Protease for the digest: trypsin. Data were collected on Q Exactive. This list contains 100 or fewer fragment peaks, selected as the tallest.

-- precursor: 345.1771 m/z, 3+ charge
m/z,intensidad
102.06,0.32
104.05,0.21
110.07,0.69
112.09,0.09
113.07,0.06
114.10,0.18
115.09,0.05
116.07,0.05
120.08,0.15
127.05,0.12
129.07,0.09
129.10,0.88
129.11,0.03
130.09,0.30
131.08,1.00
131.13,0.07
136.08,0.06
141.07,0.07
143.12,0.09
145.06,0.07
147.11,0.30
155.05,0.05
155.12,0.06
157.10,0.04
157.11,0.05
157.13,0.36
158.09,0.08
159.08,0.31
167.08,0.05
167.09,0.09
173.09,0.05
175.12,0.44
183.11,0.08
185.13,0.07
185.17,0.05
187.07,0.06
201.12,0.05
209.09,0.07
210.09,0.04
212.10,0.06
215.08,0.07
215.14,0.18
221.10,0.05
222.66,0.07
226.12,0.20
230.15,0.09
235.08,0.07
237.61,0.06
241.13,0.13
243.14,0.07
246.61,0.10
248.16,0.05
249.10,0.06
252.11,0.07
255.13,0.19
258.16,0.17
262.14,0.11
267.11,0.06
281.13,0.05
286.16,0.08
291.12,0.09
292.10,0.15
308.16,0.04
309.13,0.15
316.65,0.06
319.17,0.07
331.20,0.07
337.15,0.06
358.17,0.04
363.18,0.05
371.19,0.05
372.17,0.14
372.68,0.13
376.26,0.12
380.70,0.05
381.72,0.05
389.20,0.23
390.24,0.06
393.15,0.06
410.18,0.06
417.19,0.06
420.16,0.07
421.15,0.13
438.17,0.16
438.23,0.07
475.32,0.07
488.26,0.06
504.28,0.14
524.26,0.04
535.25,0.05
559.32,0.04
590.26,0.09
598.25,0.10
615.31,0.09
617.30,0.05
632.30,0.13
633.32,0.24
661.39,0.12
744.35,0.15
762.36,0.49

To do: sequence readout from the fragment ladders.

The precursor at m/z 345.1771 with charge 3+ has a neutral mass of 1032.509 Da.

In the y series, reading runs from the C-terminus and begins at water plus a proton (19.018):
y1 147.11: +128.09 = K
y2 262.14: +115.03 = D
y3 390.24: +128.10 = K
y4 504.28: +114.04 = N
y5 633.32: +129.04 = E
y6 762.36: +129.04 = E
The last y ion falls 271.16 short of MH+, which corresponds to an open gap

Reading, N- to C-terminus: (271.16 Da)EENKDK (unresolved stretches are given as masses).

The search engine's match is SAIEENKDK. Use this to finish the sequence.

271.16 Da is SAI, whose residues add up to 271.153.
Total: 1032.509 Da calculated, 1032.509 Da from the precursor.

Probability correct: 0.99
Fragment matches: [(131.08, "a2"), (129.10, "y1-H2O"), (762.36, "y6"), (102.06, "immonium E"), (159.08, "b2"), (147.11, "y1"), (130.09, "y1-NH3"), (633.32, "y5"), (744.35, "y6-H2O"), (504.28, "y4"), (372.68, "y6-H2O++"), (262.14, "y2"), (615.31, "y5-H2O"), (438.23, "y7++"), (141.07, "b2-H2O"), (390.24, "y3"), (308.16, "y5-H2O++"), (358.17, "internal NKD")]